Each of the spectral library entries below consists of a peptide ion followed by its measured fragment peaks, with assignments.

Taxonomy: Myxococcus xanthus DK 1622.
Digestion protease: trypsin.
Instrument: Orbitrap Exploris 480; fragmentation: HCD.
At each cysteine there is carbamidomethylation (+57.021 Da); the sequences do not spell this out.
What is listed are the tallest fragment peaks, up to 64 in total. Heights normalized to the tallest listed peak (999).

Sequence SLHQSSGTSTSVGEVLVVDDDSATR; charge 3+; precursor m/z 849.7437
276.168 92 y2
286.141 106 internal-VGE
300.192 61
305.181 153
324.155 88
404.252 89
423.223 45
428.196 54
434.239 99 y4
447.260 121
519.237 146
527.264 201
528.243 81 b11-H2O++
549.262 78 y5
551.318 75
568.775 62
577.777 99 b12-H2O++
606.286 78 b13-H2O++
611.281 43
615.295 87 b13++
661.802 106
664.291 170 y6
664.409 58
670.801 136 b14-H2O++
671.311 92 b14-NH3++
679.813 298 b14++
702.334 44
704.387 54
711.336 135
715.856 55
720.340 117 b15-H2O++
729.349 226 b15++
767.876 56
774.412 44
776.887 86 b16-H2O++
779.315 496 y7
785.884 101 b16++
786.386 117 b16++ isotope
798.382 60 b8
822.420 46
826.416 48 b17-H2O++
832.501 124
835.425 72 b17++
841.427 70
878.385 999 y8
965.488 191
977.454 749 y9
986.454 64 b10
1037.478 43
1055.479 113 b11-H2O
1072.539 72 y10-H2O
1073.495 94 b11
1090.537 575 y10
1154.560 96 b12-H2O
1155.543 42 b12-NH3
1172.555 79 b12
1189.601 124 y11
1229.565 58 b13
1358.631 192 b14
1375.681 159 y13
1376.664 111
1457.680 104 b15
1458.701 66
1570.738 43
Confidence: 99%

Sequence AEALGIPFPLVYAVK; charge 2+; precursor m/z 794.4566
258.108 19
269.150 24
272.125 212 b3
310.214 42 internal-PLV
313.188 17
327.240 41
329.146 56
340.187 56
353.183 51
355.237 33 internal-ALGI
357.217 27 a4
371.193 24 internal-EALG
385.211 34 b4
397.214 17
414.238 70 a5
424.221 28 b5-H2O
426.272 29
439.261 21
442.231 217 b5
442.302 27
453.271 39
455.266 42 internal-IPFP
480.283 60 y4
484.278 18
510.293 72
517.305 19 y9++
527.320 113 a6
537.305 24 b6-H2O
544.311 22 internal-PLVYA
554.334 52 internal-PFPLV
555.317 88 b6
573.854 17 y10++
579.352 21 y5
643.383 35 internal-PLVYAV
717.398 45 internal-PFPLVY
724.442 15
788.435 97
789.483 127 y7
887.511 83
936.552 28 y8
1033.608 999 y9
1146.697 46 y10
1203.717 145 y11
1316.808 19 y12
1481.071 18
Confidence: 90%

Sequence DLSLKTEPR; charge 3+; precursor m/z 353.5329
251.151 50
253.093 344
255.146 46 y2-NH3
272.172 359 y2
283.631 39
292.141 52
307.169 67 y5-NH3++
315.683 208 y5++
319.169 64
324.130 101
329.193 146
333.527 91
334.679 76
336.129 80
341.854 48
345.224 58
346.114 49
350.698 698
364.125 302
372.223 37 y6++
373.200 46
376.198 72
382.135 196
390.693 60
391.212 40
393.225 653
399.205 99
400.216 48
401.216 53 y3
406.737 54 y7-H2O++
407.165 57
408.212 337
415.740 380 y7++
422.739 160
425.264 43
433.216 38
435.163 166
446.266 62
446.739 39
453.171 137
454.723 109
463.727 880
467.224 41
472.731 487
492.293 709
495.219 103
499.786 335
500.295 86
502.262 342 y4
506.237 42
531.291 54
534.233 74
538.262 38
552.243 61
559.302 38
563.329 999
565.314 109
565.807 55
566.257 70
594.342 113
613.338 56 y5-NH3
630.353 177 y5
700.395 91
701.387 41
Confidence: 99%